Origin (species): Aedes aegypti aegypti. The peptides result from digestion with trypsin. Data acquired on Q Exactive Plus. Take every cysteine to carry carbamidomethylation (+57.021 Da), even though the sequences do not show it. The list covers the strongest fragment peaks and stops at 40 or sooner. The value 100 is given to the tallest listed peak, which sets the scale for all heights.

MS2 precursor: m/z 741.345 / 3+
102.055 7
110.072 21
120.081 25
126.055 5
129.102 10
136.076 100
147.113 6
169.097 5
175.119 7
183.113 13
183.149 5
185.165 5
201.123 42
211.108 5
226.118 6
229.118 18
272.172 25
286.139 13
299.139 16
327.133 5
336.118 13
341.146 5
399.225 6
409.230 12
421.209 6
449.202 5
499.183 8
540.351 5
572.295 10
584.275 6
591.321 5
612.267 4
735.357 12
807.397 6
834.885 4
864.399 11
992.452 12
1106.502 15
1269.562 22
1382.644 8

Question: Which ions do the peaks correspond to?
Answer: 102.055 -> a1; 110.072 -> imm(H); 136.076 -> imm(Y); 175.119 -> y1; 201.123 -> a2; 211.108 -> b2-H2O; 229.118 -> b2; 272.172 -> y2; 286.139 -> int. GDI; 299.139 -> int. YY-CO; 327.133 -> int. YY; 336.118 -> int. YGD; 399.225 -> int. GDII; 409.230 -> y3; 449.202 -> int. YGDI; 499.183 -> int. YYGD; 572.295 -> y4; 584.275 -> a5; 612.267 -> b5; 735.357 -> y5; 864.399 -> y6; 992.452 -> y7; 1106.502 -> y8; 1269.562 -> y9; 1382.644 -> y10

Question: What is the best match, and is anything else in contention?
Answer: EVYYGDIIYNQEYYHPR 0.99